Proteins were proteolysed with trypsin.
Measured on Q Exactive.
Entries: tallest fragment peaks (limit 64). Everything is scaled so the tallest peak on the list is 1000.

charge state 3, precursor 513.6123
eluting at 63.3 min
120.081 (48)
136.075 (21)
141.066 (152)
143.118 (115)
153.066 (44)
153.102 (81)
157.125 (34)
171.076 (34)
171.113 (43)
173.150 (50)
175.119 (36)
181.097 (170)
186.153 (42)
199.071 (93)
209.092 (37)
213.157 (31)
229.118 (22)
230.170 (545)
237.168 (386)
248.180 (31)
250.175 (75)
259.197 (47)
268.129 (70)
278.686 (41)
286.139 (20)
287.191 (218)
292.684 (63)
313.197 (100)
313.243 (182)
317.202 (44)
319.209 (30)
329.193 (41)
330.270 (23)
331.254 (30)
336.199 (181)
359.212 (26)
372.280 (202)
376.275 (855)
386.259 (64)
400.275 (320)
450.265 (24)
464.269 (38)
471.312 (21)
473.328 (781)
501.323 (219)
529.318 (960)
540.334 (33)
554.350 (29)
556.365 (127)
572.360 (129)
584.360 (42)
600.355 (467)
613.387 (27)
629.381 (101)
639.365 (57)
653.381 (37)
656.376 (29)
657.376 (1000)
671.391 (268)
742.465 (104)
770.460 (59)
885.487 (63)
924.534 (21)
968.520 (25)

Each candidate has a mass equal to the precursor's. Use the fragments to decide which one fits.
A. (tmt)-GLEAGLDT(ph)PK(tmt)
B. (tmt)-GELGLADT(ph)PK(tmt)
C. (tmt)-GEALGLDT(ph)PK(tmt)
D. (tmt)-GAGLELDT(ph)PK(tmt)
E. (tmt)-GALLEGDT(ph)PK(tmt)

A fits best.

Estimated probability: 0.99
Annotation: internal GL-CO 143.118 | internal GL 171.113 | internal LD 229.118 | cleaved tag 230.170 | y2++ 237.168 | a1 259.197 | y3-H3PO4++ 278.686 | internal GLD 286.139 | b1 287.191 | y4-H3PO4++ 336.199 | a2 372.280 | y1 376.275 | b2 400.275 | y2 473.328 | a3 501.323 | b3 529.318 | y3-H3PO4 556.365 | a4 572.360 | b4 600.355 | a5 629.381 | b5-H2O 639.365 | b5 657.376 | y4-H3PO4 671.391 | a6 742.465 | b6 770.460 | b7 885.487 | b8-H3PO4 968.520